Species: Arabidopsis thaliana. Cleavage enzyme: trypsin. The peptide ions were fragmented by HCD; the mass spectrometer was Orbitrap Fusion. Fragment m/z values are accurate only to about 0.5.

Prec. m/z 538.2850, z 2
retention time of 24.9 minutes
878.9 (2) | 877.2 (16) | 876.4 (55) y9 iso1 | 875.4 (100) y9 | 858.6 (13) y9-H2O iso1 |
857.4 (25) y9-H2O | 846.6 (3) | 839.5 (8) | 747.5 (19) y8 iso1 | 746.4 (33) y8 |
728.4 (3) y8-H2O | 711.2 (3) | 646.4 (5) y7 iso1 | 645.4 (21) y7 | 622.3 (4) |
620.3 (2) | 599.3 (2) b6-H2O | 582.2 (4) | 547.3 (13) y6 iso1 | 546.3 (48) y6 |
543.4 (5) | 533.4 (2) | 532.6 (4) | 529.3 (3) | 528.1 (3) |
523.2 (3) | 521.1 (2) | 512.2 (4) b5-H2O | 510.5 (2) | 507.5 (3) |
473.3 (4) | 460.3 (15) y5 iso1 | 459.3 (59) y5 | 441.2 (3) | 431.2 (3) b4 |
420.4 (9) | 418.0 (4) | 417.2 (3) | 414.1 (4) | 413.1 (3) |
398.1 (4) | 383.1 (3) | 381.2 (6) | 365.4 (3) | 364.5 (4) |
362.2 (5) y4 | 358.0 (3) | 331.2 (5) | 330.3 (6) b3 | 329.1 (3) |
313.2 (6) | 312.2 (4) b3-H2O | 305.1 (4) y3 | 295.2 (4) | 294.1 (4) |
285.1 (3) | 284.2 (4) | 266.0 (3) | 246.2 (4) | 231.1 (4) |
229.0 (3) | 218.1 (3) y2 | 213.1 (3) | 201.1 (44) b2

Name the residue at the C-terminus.
That is lysine (K).

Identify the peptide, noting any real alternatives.
TVETVSPGSAK
Reliability: 0.99
Other contenders: nothing close

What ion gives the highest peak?
The peak at m/z 875.4 comes from y9, that is, the last 9 residues (ETVSPGSAK), charge 1+.

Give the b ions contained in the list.
b2, b3 and b4.

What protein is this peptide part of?
F18B13.11 protein (F19K16.1, Q9S7T4), residues 52 to 62 (other genes whose proteins hold it: 2).